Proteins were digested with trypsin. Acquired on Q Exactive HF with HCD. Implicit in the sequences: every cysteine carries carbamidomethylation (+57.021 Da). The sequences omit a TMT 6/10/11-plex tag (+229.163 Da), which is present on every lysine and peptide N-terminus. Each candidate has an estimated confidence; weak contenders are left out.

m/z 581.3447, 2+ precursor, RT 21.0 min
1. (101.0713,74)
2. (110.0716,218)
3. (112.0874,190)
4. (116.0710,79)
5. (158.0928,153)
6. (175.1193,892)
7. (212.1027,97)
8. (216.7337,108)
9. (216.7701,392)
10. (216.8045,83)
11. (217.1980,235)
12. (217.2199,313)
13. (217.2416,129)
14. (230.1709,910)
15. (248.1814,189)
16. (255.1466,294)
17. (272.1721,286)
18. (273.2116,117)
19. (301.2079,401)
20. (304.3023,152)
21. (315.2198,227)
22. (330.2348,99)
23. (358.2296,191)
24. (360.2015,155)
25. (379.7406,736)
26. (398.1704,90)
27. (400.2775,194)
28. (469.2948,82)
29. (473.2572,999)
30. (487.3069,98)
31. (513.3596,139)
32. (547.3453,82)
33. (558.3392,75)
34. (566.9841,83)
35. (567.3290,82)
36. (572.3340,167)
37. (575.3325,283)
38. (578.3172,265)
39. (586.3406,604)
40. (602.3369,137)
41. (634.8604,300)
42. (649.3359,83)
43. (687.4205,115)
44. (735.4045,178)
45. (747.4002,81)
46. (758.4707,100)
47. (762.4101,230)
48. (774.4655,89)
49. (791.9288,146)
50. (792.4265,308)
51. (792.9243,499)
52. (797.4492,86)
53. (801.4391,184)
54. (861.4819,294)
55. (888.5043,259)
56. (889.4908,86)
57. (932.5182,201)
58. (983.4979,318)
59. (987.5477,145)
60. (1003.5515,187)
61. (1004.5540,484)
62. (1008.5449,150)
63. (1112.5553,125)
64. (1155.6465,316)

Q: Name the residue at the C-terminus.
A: Arginine (R)

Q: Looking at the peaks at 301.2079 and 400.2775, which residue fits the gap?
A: Gap 99.0696: valine (V), residue mass 99.0684.

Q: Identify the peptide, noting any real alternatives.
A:
#1 AVLSSSNVR	99%

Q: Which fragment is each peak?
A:
175.1193 y1 +R
649.3359 y6
762.4101 y7 +L
861.4819 y8 +V
301.2079 b1 +A
400.2775 b2 +V
513.3596 b3 +L
687.4205 b5 +SS
774.4655 b6 +S
888.5043 b7 +N
158.0928 y1-17
273.2116 a1
572.3340 precursor-18^2
112.0874 Imm-R-17
230.1709 intact tag

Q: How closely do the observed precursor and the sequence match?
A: m/z (calc) = 581.3431; error = +2.8 ppm.